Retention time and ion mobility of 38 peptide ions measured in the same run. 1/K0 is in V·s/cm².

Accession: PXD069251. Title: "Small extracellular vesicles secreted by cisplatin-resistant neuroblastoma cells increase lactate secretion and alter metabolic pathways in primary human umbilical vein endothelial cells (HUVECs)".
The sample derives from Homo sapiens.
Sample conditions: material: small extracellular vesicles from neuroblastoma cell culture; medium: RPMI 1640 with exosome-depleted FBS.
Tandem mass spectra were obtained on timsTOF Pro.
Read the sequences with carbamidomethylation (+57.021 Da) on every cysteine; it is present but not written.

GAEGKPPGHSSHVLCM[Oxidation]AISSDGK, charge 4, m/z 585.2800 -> 1/K0 0.886, RT 12.7 min
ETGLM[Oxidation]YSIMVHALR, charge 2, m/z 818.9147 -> 1/K0 1.108, RT 35.7 min
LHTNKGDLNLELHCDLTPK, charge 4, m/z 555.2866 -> 1/K0 0.887, RT 24.1 min
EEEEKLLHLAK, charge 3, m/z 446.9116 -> 1/K0 0.751, RT 19.3 min
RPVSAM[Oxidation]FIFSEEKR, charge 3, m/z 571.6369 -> 1/K0 0.858, RT 23.2 min
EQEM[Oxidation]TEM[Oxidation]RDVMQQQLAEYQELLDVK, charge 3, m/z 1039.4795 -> 1/K0 1.040, RT 46.6 min
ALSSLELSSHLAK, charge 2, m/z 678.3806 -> 1/K0 1.037, RT 25.9 min
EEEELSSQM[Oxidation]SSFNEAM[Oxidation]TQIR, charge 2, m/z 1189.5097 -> 1/K0 1.221, RT 27.4 min
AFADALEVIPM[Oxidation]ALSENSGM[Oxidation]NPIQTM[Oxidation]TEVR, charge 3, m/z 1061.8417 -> 1/K0 1.093, RT 52.8 min
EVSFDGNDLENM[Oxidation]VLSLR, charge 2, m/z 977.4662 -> 1/K0 1.140, RT 47.0 min
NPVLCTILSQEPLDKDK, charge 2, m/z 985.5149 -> 1/K0 1.208, RT 38.7 min
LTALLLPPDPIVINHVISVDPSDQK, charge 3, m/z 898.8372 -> 1/K0 1.007, RT 53.4 min
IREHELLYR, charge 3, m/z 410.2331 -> 1/K0 0.770, RT 13.2 min
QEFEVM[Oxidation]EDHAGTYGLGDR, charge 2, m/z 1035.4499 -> 1/K0 1.159, RT 25.3 min
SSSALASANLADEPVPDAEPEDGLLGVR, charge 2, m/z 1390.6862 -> 1/K0 1.365, RT 44.5 min
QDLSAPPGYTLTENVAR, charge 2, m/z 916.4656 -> 1/K0 1.102, RT 32.6 min
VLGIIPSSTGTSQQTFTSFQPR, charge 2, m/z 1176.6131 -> 1/K0 1.247, RT 42.8 min
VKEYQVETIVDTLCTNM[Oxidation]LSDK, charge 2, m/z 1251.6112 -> 1/K0 1.315, RT 40.3 min
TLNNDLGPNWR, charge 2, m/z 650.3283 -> 1/K0 0.919, RT 26.7 min
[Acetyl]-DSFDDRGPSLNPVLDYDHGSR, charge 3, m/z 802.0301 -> 1/K0 0.911, RT 34.6 min
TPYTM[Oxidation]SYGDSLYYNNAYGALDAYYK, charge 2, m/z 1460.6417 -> 1/K0 1.376, RT 44.0 min
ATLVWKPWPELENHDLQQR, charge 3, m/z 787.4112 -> 1/K0 1.016, RT 37.6 min
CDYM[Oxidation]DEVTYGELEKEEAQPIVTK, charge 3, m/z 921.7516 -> 1/K0 1.004, RT 33.4 min
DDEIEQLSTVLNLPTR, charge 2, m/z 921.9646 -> 1/K0 1.118, RT 51.7 min
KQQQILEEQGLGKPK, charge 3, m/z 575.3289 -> 1/K0 0.872, RT 14.3 min
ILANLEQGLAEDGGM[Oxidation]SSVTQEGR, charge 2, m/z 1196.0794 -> 1/K0 1.222, RT 34.7 min
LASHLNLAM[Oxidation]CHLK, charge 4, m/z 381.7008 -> 1/K0 0.743, RT 18.0 min
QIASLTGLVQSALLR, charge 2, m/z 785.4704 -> 1/K0 1.056, RT 53.0 min
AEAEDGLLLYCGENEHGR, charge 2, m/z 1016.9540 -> 1/K0 1.227, RT 27.6 min
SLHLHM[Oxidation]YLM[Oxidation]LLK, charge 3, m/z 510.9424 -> 1/K0 0.783, RT 33.3 min
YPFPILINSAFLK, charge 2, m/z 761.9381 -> 1/K0 1.036, RT 55.9 min
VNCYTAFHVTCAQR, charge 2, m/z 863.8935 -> 1/K0 1.109, RT 21.1 min
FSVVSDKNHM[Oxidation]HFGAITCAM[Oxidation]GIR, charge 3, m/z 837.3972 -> 1/K0 0.966, RT 24.4 min
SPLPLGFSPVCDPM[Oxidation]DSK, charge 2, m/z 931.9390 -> 1/K0 1.105, RT 40.4 min
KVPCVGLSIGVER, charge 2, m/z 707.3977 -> 1/K0 0.975, RT 28.2 min
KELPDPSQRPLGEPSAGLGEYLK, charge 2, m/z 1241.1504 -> 1/K0 1.267, RT 32.1 min
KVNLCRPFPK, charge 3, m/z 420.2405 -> 1/K0 0.757, RT 15.0 min
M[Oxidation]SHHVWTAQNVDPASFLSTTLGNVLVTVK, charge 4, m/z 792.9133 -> 1/K0 1.023, RT 56.6 min